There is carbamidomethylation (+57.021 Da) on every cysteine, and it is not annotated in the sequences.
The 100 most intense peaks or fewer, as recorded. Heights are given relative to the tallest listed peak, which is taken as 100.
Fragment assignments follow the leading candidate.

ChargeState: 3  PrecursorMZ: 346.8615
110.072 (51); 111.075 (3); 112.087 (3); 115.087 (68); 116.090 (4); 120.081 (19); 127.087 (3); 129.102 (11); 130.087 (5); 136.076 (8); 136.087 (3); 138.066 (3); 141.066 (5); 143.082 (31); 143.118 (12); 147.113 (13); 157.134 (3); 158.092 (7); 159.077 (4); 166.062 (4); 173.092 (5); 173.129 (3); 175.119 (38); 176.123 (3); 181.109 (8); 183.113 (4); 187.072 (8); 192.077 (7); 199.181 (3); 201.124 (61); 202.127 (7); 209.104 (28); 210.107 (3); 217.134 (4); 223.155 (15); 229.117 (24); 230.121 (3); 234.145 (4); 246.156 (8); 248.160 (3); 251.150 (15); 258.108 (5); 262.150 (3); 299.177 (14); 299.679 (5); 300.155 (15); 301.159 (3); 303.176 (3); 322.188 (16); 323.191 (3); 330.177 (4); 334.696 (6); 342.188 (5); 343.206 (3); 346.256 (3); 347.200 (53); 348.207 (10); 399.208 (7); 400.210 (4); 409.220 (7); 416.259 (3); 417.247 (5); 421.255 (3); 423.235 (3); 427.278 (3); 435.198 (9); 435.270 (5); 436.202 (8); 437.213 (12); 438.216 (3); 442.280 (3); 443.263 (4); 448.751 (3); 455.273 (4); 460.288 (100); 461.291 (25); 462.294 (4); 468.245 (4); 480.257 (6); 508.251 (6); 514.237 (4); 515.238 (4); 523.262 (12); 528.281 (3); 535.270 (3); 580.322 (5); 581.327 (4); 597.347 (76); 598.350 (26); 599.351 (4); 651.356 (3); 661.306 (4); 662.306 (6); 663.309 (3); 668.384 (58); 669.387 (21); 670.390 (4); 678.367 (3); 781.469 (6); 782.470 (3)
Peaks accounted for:
ion	m/z
y(1)	175.12
y(2)	246.16
y(4)	460.29
y(5)	597.35
y(5)^2+	299.18
y(6)	668.38
y(6)^2+	334.70
y(7)	781.47
y(8)^2+	448.75
b(2)	143.08
b(3)	258.11
y(1)-NH3	158.09
y(3)-NH3	330.18
y(4)-H2O	442.28
y(4)-NH3	443.26
y(5)-NH3	580.32
y(6)-NH3	651.36
a(2)	115.09
int AD-CO	159.08
int TA	173.09
int AH-CO	181.11
int AD	187.07
int DL-CO	201.12
int AH	209.10
int HI-CO	223.16
int DL	229.12
int HI	251.15
int ADL	300.16
int LAH	322.19
int AHIT	423.24
int LAHI	435.27
int DLAH	437.21
immonium H	110.07
immonium R-NH3	112.09
immonium H isotope	111.08
a(2) isotope	116.09
y(1) isotope	176.12
int DL-CO isotope	202.13
int AH isotope	210.11
int DL isotope	230.12
y(5)^2+ isotope	299.68
int ADL isotope	301.16
int LAH isotope	323.19
int DLAH isotope	438.22
y(4) isotope	461.29
y(4) 2nd isotope	462.29
y(5) isotope	598.35
y(5) 2nd isotope	599.35
y(6) isotope	669.39
y(6) 2nd isotope	670.39
y(7) isotope	782.47
ID: AADLAHITAR, 99%
Mods: none | Matched intensity: 73% | Cleavages seen: 7 of 9 | Protein: DNA replication factor Cdt1 (CDT1, Q9H211) | Residues: 526-535 | Protein's organism: Homo sapiens | Order not shown by the fragments: I7-T8

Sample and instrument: Taxonomy: Homo sapiens. The sample: strain: HEK293T; material: cells; method: Q Exactive, data-dependent MS/MS. Enzyme: trypsin. Precursors were fragmented using HCD.